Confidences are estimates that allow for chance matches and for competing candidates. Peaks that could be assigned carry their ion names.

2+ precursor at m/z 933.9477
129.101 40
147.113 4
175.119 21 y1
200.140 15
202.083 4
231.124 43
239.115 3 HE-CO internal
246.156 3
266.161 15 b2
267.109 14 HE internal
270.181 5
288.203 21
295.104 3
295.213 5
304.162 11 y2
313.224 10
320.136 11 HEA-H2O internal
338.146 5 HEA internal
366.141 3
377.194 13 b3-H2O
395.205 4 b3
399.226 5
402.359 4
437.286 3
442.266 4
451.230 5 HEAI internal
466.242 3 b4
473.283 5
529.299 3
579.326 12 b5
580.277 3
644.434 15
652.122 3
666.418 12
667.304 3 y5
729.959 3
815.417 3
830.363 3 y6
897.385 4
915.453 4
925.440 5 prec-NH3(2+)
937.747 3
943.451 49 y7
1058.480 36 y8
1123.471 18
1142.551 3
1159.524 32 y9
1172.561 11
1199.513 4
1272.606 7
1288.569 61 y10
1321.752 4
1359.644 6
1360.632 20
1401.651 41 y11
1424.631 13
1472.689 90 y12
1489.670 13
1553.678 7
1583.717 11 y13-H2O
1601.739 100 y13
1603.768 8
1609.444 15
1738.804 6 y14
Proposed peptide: KHEAIETDIYAYEER
Estimated probability: 99%
Explained intensity: 61% | Bond coverage: 12 of 14 | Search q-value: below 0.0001 | Neutral mass: 1865.881 Da
Likely interfering peptide: AKLESTLDEM[Oxidation]EENLAR (2+, m/z 932.95): 200.140 b2, 246.156 y2, 313.224 b3, 442.266 b4, 473.283 y4, 529.299 b5

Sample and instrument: Source species: Schistosoma mansoni. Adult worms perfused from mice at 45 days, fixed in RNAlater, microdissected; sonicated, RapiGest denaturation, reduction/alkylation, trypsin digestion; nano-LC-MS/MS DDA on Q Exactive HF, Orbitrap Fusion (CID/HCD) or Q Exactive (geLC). Digestion was done with trypsin.